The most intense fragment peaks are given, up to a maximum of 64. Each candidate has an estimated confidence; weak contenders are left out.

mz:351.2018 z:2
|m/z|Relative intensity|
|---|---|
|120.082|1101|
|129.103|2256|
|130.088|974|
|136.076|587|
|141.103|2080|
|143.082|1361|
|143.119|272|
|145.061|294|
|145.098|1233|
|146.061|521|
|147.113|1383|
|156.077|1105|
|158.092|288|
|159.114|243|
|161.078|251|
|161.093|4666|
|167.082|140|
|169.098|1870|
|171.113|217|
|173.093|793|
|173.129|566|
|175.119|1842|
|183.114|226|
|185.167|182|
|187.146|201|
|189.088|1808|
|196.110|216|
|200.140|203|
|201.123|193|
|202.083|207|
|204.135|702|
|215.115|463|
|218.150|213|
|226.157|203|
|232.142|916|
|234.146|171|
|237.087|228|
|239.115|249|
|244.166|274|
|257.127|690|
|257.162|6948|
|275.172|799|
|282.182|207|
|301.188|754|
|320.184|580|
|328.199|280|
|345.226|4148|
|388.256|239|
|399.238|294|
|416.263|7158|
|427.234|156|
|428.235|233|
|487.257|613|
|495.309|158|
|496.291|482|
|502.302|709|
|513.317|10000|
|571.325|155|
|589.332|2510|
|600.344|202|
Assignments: y1 +R = 175.119; y2 +G = 232.142; y3 +L = 345.226; y4 +A = 416.263; y5 +P = 513.317; y5^2+ = 257.162; y6 +S = 600.344; b2 +TS = 189.088; y1-NH3 = 158.092; y2-NH3 = 215.115; y3-NH3 = 328.199; y4-NH3 = 399.238; y5-NH3 = 496.291; a2 = 161.093; int(PA-CO) = 141.103; int(LG-CO) = 143.119; int(PA) = 169.098; int(LG) = 171.113; int(PAL) = 282.182
Possible identities:
1) TSPALGR - 99%
PTMs: none
Theoretical neutral mass: 700.3868 Da
Precursor error: +3.2 ppm
Matched intensity: 65%
Bonds covered: 6 of 6
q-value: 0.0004
Observed mass: 700.389 Da
Order not fixed by the main ion series: none

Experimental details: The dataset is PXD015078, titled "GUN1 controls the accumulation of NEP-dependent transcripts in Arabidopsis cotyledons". Source organism: Arabidopsis thaliana. Enzymatic digestion was performed using trypsin. Acquisition instrument: Q Exactive.